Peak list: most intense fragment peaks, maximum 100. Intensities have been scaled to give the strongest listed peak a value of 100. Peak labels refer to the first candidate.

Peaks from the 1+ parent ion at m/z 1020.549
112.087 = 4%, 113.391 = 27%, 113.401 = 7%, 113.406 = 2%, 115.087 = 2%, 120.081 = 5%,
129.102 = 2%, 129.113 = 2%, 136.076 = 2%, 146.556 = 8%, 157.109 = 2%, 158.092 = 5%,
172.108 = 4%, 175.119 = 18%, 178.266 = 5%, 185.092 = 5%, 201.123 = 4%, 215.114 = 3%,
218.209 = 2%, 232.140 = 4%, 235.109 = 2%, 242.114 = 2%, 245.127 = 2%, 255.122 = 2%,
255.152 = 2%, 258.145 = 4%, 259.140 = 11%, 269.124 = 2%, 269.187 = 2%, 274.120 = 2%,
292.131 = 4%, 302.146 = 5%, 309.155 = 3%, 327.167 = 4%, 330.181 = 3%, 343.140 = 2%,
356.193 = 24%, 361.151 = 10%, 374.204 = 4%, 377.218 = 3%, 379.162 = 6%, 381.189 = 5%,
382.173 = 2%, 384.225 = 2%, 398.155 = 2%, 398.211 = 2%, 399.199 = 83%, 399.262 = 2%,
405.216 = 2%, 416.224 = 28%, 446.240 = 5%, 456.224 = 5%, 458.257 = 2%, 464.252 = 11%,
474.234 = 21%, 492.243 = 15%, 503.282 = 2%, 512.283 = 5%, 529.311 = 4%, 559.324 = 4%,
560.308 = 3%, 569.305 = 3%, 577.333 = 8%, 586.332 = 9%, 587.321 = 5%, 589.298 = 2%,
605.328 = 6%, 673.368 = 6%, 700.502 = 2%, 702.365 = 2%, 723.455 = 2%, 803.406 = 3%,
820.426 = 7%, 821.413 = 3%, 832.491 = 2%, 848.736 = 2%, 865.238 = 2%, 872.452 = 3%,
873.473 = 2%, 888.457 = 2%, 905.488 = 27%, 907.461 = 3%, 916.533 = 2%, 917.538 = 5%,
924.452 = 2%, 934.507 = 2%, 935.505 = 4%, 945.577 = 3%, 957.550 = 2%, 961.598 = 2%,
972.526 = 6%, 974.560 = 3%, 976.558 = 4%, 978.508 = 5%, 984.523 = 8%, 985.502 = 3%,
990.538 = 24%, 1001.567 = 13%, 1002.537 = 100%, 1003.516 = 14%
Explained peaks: 175.12: y1 +R; 232.14: y2 +G; 416.22: y4 +PS; 529.31: y5 +L; 586.33: y6 +G; 673.37: y7 +S; 820.43: y8 +F; 907.46: y9 +S; 201.12: b2 +IS; 492.24: b5 +FSG; 605.33: b6 +L; 157.11: y1-H2O; 512.28: y5-NH3; 569.31: y6-NH3; 803.41: y8-NH3; 474.23: b5-H2O; 587.32: b6-H2O; 464.25: a5; 577.33: a6; 1002.54: precursor-H2O; 1003.52: precursor-NH3; 242.11: internal PSG; 258.15: internal SGL; 274.12: internal FSG-H2O; 292.13: internal FSG; 379.16: internal SFSG; 405.22: internal FSGL; 112.09: imm. R-NH3; 120.08: imm. F; 129.11: imm. R
Sequences that fit: {"ISFSGLPSGR": "99%"}
Monoisotopic mass: 1019.5400 Da
Explained intensity: 43%
Bonds covered: 8 of 9
Source protein: mRNA decay activator protein ZFP36 (ZFP36, P26651)

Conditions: Sample from Homo sapiens. Sample conditions: clinical group: acute myeloid leukemia; extract: HLA-bound peptides (immunoprecipitation). The peptides were analyzed without enzymatic digestion. Frag. method: HCD.